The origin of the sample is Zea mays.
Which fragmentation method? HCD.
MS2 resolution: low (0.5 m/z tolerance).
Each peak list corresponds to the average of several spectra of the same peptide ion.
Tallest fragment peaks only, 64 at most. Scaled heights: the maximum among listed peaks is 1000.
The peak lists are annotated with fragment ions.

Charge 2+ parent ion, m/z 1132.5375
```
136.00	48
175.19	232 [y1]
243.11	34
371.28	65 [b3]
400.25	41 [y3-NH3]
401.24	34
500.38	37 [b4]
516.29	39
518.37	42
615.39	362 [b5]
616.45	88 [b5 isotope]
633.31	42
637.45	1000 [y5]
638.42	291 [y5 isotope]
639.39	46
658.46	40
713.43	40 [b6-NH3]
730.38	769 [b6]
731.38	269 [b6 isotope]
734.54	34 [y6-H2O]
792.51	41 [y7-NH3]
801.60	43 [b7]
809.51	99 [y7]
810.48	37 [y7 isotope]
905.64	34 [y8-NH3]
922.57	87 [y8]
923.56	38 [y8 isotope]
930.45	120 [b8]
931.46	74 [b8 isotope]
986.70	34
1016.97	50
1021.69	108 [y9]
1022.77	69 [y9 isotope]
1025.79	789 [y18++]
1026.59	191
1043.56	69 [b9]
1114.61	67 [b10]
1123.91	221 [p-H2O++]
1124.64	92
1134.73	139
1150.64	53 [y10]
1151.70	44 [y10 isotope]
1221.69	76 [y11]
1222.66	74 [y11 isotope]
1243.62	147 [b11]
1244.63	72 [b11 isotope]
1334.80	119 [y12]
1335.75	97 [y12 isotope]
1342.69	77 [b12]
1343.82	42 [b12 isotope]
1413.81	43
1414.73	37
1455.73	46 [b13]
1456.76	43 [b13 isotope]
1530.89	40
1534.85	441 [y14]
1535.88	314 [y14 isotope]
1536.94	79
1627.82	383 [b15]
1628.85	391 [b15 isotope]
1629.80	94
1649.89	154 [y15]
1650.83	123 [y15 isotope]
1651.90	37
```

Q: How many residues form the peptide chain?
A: The peptide is 20 residues long.

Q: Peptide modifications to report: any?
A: Negative.

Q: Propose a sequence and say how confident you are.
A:
  VDREDDAELAEVLGDGYLER | 99%

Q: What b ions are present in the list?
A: b3, b4, b5, b6, b7, b8, b9, b10, b11, b12, b13 and b15.

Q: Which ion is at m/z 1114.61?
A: Identity of m/z 1114.61: b10 - the first 10 residues (VDREDDAELA), charge 1+.

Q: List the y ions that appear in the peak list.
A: y1, y5, y7, y8, y9, y10, y11, y12, y14, y15 and y18.